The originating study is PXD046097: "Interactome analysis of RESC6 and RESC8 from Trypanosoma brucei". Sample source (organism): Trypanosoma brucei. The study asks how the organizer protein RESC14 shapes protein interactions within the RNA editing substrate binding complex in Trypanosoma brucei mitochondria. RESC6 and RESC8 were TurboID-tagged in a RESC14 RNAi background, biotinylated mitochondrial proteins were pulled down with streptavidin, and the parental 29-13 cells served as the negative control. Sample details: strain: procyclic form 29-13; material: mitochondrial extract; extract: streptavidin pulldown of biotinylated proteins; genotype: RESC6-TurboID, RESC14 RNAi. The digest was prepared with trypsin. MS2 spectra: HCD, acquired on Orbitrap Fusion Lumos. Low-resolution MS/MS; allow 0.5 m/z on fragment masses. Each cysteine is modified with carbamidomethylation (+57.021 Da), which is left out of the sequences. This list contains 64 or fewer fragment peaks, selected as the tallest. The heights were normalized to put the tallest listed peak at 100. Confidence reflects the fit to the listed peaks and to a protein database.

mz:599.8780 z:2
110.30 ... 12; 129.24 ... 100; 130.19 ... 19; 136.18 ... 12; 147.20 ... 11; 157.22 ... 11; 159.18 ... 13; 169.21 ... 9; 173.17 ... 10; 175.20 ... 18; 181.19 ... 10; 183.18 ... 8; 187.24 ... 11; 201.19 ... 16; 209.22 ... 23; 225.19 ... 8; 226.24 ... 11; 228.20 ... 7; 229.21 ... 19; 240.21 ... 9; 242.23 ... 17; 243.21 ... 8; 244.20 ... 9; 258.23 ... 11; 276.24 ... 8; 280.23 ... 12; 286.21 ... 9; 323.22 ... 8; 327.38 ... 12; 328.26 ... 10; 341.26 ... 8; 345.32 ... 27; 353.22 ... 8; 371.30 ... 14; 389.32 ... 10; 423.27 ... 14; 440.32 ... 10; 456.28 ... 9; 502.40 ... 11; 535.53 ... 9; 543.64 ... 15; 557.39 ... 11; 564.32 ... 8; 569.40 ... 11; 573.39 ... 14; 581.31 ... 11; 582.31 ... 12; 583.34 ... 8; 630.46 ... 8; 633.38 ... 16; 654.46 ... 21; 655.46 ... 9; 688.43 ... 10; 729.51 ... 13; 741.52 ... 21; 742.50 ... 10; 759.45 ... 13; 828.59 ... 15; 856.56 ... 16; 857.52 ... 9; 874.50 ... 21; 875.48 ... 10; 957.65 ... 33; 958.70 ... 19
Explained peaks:
- 129.24: y1-H2O
- 147.20: y1
- 225.19: b2-NH3
- 242.23: b2
- 258.23: y2-H2O
- 276.24: y2
- 353.22: b3-H2O
- 371.30: b3
- 389.32: y3
- 502.40: y4
- 569.40: b5
- 630.46: y5
- 729.51: y6
- 828.59: y7
- 957.65: y8
- 958.70: y8 13C
Candidate: LKEVVQLLEK, probability 99%
PTMs: none | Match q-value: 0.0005 | Source protein: Uncharacterized protein (Tb09.211.3700, Q38DD9) | Precursor neutral mass: 1197.741 Da | Order not fixed by the main ion series: L1-K2